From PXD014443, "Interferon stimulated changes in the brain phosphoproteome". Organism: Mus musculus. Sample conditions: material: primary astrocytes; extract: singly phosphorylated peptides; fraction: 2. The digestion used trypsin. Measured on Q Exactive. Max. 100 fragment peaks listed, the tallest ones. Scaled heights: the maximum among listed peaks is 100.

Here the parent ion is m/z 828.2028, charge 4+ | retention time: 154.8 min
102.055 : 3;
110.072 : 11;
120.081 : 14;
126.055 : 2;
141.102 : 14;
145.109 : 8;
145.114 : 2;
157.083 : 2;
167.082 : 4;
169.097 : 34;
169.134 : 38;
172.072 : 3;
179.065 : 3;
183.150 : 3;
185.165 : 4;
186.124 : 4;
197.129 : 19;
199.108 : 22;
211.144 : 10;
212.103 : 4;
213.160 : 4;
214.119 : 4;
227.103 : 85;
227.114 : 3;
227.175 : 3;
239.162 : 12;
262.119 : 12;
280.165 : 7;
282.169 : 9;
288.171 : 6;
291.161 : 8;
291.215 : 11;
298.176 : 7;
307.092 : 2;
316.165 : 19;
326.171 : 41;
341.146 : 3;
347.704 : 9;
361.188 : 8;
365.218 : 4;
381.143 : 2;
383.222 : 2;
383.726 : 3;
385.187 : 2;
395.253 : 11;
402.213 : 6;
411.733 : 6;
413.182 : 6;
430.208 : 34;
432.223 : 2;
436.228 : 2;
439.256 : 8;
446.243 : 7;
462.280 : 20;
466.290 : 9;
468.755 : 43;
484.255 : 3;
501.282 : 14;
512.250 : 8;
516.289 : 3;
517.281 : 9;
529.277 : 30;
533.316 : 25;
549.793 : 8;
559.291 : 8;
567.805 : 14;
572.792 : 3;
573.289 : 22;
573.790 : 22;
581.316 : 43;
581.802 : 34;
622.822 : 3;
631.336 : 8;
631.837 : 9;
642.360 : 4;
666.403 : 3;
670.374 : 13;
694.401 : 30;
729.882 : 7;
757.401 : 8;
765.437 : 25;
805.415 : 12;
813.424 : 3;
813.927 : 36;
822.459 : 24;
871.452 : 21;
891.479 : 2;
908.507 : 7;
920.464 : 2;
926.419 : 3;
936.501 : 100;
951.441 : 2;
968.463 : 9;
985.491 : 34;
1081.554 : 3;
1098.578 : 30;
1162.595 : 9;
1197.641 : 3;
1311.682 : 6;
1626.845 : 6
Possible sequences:
#1 [iTRAQ4plex]-HIADLAGNPEVILPVPAFNVINGGSHAGNK[iTRAQ4plex] (very strong)
Formula: C143[13C]6H237N41[15N]2O42; Theoretical neutral mass: 3308.7873 Da; Explained intensity: 89%; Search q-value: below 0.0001; Observed mass: 3308.782 Da; Residues whose order the peaks leave open: I12-V15, P16-A17, G28-N29
Assignments: 291.215 -> y1+, 462.280 -> y3+, 533.316 -> y4+, 670.374 -> y5+, 757.401 -> y6+, 871.452 -> y8+, 436.228 -> y8++, 985.491 -> y9+, 1098.578 -> y10+, 549.793 -> y10++, 1197.641 -> y11+, 1311.682 -> y12+, 729.882 -> y13++, 1626.845 -> y15+, 813.927 -> y15++, 282.169 -> b1+, 395.253 -> b2+, 466.290 -> b3+, 581.316 -> b4+, 291.161 -> b4++, 694.401 -> b5+, 347.704 -> b5++, 765.437 -> b6+, 383.222 -> b6++, 822.459 -> b7+, 411.733 -> b7++, 936.501 -> b8+, 468.755 -> b8++, 517.281 -> b9++, 1162.595 -> b10+, 581.802 -> b10++, 631.336 -> b11++, 516.289 -> y4-NH3+, 968.463 -> y9-NH3+, 1081.554 -> y10-NH3+, 805.415 -> y15-NH3++, 572.792 -> b10-H2O++, 573.289 -> b10-NH3++, 622.822 -> b11-NH3++, 666.403 -> a5+, 908.507 -> a8+, 141.102 -> internal-PA-CO, 169.097 -> internal-PA, 169.134 -> internal-PV-CO, 172.072 -> internal-GN, 183.150 -> internal-LP-CO, 185.165 -> internal-VI-CO, 186.124 -> internal-NV-CO, 197.129 -> internal-PV, 199.108 -> internal-PE-CO, 211.144 -> internal-LP, 212.103 -> internal-NP, 213.160 -> internal-VI, 214.119 -> internal-NV, 227.103 -> internal-PE, 227.175 -> internal-IL, 262.119 -> internal-FN, 316.165 -> internal-PAF, 326.171 -> internal-PEV, 341.146 -> internal-NPE, 361.188 -> internal-FNV, 365.218 -> internal-PVPA, 430.208 -> internal-PAFN, 432.223 -> internal-AFNV, 439.256 -> internal-PEVI, 529.277 -> internal-PAFNV, 642.360 -> internal-PAFNVI, 102.055 -> imm E, 110.072 -> imm H, 120.081 -> imm F, 145.109 -> tag ion, 573.790 -> b10-NH3++ isotope, 631.837 -> b11++ isotope